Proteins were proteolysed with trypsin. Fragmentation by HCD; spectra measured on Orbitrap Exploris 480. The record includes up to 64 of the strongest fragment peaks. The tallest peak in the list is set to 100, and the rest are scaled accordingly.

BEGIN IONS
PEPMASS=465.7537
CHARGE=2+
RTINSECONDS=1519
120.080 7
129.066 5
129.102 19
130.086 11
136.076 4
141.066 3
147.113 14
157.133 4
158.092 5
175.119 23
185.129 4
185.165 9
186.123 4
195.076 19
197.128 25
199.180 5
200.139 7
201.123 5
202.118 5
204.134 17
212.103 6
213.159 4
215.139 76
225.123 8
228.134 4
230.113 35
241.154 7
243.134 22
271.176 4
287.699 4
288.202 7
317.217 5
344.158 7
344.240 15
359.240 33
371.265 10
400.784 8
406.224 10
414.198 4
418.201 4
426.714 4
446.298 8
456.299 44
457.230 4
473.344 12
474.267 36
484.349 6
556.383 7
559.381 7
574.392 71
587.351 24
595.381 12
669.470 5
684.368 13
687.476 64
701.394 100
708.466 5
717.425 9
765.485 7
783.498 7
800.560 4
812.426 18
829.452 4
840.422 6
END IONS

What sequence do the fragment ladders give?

The precursor m/z of 465.7537 at charge 2+ translates to a neutral mass of 929.493 Da.

y series read C-terminus first; origin at water plus a proton (19.018):
y1 175.119: +156.101 = R
y2 288.202: +113.083 = L/I
y3 359.240: +71.038 = A
y4 474.267: +115.027 = D
y5 587.351: +113.084 = L/I
y6 701.394: +114.043 = N
y7 829.452: +128.058 = Q
End of the y ladder to MH+: 101.05 = T

b ladder, starting at 1.007 for a proton, read from the N-terminus:
b2 230.113: +229.106 = a gap that fits Q + T (order open)
b3 344.158: +114.045 = N

TQNIDALR matches; calculated mass 929.493 Da. The ladders do not distinguish L from I.

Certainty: very high, 99%
Matched peaks: 158.092 = y1-NH3+ | 175.119 = y1+ | 202.118 = a2+ | 212.103 = b2-H2O+ | 230.113 = b2+ | 271.176 = y2-NH3+ | 288.202 = y2+ | 344.158 = b3+ | 359.240 = y3+ | 406.224 = y7-H2O++ | 414.198 = NIDA internal | 474.267 = y4+ | 587.351 = y5+ | 684.368 = y6-NH3+ | 701.394 = y6+ | 812.426 = y7-NH3+ | 829.452 = y7+